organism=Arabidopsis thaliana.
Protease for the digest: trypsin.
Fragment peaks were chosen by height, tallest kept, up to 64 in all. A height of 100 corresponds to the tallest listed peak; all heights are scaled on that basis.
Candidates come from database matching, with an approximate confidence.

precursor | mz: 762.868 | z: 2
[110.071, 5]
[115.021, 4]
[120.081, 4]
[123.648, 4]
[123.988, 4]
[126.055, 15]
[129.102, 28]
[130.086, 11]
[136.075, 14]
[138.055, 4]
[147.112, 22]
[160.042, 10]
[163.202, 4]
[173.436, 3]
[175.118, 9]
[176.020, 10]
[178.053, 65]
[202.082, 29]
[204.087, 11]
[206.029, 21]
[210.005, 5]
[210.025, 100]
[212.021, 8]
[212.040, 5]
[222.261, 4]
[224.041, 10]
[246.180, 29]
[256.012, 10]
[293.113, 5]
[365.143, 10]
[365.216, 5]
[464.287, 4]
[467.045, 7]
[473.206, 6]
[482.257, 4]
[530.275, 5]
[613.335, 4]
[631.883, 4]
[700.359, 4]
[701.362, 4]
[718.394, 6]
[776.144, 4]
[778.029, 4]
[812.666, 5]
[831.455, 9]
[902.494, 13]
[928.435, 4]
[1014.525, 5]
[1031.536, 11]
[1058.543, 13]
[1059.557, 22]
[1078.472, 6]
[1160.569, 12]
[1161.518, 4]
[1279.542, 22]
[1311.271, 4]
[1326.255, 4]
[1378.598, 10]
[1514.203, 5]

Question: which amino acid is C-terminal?
Lysine, K.

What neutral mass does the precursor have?
Multiplying (m/z − 1.00728) by 2 gives a neutral mass of 1523.721 Da.

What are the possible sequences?
  SNYEEALSRNDVK (confidence 99%)

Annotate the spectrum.
y_1 147.112
y_2 246.180
y_6 718.394
y_7 831.455
y_8 902.494
y_9 1031.536
y_10 1160.569
b_2 202.082
b_3 365.143
b_11 1279.542
b_12 1378.598
y_1-H2O 129.102
y_1-NH3 130.086
y_5-H2O 613.335
y_6-H2O 700.359
y_6-NH3 701.362
y_9-NH3 1014.525
internal-SRND 473.206
imm. Y 136.075

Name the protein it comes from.
Peroxisomal fatty acid beta-oxidation multifunctional protein MFP2 (MFP2, Q9ZPI5), residues 41 to 53 (not unique: other genes encoding it, 3).

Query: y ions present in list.
y1, y2, y6, y7, y8, y9 and y10.

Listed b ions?
b2, b3, b11 and b12.

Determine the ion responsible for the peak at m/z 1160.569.
That's y_10 at m/z 1160.569, in other words the last 10 residues (EEALSRNDVK), charge 1+.